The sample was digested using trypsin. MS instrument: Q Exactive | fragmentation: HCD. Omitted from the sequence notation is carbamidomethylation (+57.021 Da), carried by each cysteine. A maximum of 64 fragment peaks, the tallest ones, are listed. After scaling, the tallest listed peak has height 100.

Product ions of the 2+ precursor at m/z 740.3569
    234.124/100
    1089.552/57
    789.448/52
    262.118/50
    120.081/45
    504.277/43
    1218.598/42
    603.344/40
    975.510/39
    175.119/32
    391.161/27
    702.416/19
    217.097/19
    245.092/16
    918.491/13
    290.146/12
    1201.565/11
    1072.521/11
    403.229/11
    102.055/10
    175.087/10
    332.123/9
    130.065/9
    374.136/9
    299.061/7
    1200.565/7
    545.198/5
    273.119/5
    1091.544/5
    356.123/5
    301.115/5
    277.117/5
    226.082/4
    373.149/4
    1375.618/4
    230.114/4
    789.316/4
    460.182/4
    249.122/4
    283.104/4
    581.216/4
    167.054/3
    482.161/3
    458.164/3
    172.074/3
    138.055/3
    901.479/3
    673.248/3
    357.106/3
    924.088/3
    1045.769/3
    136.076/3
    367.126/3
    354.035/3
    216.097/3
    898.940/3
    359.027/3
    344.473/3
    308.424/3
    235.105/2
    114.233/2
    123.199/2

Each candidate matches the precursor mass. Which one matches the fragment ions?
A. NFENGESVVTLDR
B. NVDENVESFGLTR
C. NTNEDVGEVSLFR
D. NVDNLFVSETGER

A, that is, NFENGESVVTLDR. b and y ions that find a matching peak: 13 for A, 1 for B, 2 for C and 1 for D.

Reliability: 99%
Ion assignments: 175.12: y1, 290.15: y2, 403.23: y3, 504.28: y4, 603.34: y5, 702.42: y6, 789.45: y7, 918.49: y8, 975.51: y9, 1089.55: y10, 1218.60: y11, 262.12: b2, 391.16: b3, 273.12: y2-NH3, 1072.52: y10-NH3, 1201.57: y11-NH3, 245.09: b2-NH3, 373.15: b3-H2O, 374.14: b3-NH3, 545.20: b5-NH3, 234.12: a2, 172.07: int. NG, 249.12: int. FE-CO, 277.12: int. FE, 283.10: int. ENG-H2O, 301.12: int. ENG, 102.06: imm. E, 120.08: imm. F